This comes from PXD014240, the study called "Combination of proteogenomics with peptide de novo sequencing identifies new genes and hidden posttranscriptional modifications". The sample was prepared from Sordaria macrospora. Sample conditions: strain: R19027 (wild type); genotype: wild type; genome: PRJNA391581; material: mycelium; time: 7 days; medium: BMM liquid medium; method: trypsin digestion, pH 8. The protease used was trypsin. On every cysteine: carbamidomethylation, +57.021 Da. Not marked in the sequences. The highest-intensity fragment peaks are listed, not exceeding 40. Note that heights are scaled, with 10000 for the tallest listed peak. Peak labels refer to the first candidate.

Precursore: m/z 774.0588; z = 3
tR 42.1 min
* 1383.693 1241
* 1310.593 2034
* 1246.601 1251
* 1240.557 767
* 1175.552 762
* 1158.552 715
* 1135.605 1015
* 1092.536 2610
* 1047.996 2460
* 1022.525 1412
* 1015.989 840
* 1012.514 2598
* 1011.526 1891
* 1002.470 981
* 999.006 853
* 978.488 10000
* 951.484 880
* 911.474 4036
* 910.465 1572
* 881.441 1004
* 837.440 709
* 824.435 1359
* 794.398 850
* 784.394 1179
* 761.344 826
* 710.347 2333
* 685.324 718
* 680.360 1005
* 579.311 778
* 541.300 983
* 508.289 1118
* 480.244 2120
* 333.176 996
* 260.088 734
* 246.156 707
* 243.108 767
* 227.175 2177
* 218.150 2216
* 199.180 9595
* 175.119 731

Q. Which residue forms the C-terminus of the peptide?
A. Lysine (K).

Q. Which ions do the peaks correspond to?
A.
- y2 +AK, 218.150
- y3 +D, 333.176
- y4 +F, 480.244
- y5 +V, 579.311
- y6 +T, 680.360
- y7 +N, 794.398
- y8 +S, 881.441
- y9 +P, 978.488
- y10 +N, 1092.536
- y12 +AM(+15.99), 1310.593
- b2 +LI, 227.175
- b6, 541.300
- y12-64, 1246.601
- a2, 199.180
- int. NQ, 243.108

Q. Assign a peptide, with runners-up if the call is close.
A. LIGDAAKNQVAM(+15.99)NPSNTVFDAK
Confidence: 99%
Looks chimeric with: SGDEM(+15.99)TSLSDYVAR (2+), giving y1 175.119, y2 246.156, b3 260.088, y4 508.289, y6 710.347, y8 910.465